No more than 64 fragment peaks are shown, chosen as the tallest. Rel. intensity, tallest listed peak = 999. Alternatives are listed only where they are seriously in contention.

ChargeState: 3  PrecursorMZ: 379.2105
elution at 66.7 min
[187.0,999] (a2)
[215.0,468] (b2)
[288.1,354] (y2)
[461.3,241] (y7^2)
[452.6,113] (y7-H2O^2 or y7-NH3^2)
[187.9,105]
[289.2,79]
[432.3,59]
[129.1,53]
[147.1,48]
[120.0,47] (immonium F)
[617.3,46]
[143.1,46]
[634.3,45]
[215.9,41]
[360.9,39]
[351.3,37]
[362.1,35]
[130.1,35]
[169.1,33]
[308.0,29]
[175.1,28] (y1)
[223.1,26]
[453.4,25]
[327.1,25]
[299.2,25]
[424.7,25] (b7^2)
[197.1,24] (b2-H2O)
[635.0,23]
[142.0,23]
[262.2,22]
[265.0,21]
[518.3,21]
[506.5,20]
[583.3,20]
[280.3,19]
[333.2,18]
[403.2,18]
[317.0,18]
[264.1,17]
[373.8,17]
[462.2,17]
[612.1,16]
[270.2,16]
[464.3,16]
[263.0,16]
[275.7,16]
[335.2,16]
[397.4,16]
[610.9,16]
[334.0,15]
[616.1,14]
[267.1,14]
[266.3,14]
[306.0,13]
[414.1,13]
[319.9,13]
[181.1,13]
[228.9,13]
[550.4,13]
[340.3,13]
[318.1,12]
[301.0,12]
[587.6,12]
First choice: TLQDKFDLR (confidence 99%)
PTMs: none | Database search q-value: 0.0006 | Protein: Trk system potassium uptake protein TrkA (trkA, P0AGJ0) | Protein positions: 38-46 | Measured neutral mass: 1134.610 Da | Residues the ladder does not order: T1-L2, Q3-D7

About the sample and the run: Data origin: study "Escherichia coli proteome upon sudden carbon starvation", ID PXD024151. The material is from Escherichia coli. Recorded for this sample: material: cells. Enzyme used for proteolysis: trypsin. Fragmentation by CID; spectra measured on LTQ Orbitrap Elite. Fragment tolerance: 0.5 m/z.